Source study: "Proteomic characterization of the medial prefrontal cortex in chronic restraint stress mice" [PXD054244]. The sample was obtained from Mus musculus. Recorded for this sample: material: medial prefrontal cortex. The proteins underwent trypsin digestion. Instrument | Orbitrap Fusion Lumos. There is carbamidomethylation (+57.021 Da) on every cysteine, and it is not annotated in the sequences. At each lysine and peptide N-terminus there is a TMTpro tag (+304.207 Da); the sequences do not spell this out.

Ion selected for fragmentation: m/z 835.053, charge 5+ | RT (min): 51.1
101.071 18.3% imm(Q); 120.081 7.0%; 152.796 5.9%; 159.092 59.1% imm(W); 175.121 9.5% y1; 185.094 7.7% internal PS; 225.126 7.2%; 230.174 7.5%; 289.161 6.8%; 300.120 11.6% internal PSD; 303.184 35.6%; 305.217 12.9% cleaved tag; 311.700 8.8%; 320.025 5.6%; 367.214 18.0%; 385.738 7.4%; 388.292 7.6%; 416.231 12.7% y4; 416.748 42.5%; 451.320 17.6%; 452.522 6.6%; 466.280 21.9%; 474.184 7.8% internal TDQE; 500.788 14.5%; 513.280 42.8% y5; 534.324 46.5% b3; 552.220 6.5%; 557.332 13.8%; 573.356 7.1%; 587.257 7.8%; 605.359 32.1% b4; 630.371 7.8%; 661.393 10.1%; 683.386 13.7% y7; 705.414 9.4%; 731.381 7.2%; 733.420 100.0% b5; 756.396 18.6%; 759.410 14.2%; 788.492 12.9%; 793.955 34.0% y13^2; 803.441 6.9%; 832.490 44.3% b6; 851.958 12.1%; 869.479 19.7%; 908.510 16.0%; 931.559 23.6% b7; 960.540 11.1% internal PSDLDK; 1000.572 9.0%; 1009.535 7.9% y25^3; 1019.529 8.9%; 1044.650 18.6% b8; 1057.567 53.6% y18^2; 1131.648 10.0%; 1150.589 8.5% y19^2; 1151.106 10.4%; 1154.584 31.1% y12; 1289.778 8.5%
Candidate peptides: {"TAGAQVVLTDQELQLWPSDLDKPSASEGLPPGSR": "90%"}
PTMs: only the fixed ones
Matched intensity: 58%
Backbone bonds with an ion: 15 of 33
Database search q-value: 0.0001
Residues whose order the peaks leave open: T1-G3, D10-L15, P17-D21, P23-E27, G28-L29, P31-S33